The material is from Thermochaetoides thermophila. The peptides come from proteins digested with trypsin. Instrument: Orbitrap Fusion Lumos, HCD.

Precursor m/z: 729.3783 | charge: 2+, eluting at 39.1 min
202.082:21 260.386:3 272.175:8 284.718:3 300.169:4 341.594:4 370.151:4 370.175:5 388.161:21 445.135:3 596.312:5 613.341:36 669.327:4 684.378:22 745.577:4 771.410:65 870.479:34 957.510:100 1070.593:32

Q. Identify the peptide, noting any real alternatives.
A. SNWLSVSAPNGGIR
Estimated probability: 0.99

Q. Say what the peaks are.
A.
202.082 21 b2
260.386 3 unknown
272.175 8 int WL-CO
284.718 3 unknown
300.169 4 int WL
341.594 4 unknown
370.151 4 b3-H2O
370.175 5 unknown
388.161 21 b3
445.135 3 unknown
596.312 5 y6-NH3
613.341 36 y6
669.327 4 unknown
684.378 22 y7
745.577 4 unknown
771.410 65 y8
870.479 34 y9
957.510 100 y10
1070.593 32 y11

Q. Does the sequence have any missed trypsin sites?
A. No.

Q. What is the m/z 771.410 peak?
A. The signal at m/z 771.410 is annotated y8: the last 8 residues (SAPNGGIR), charge 1+.

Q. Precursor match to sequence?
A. Calculation gives m/z 729.3784, hence an error of -0.2 ppm.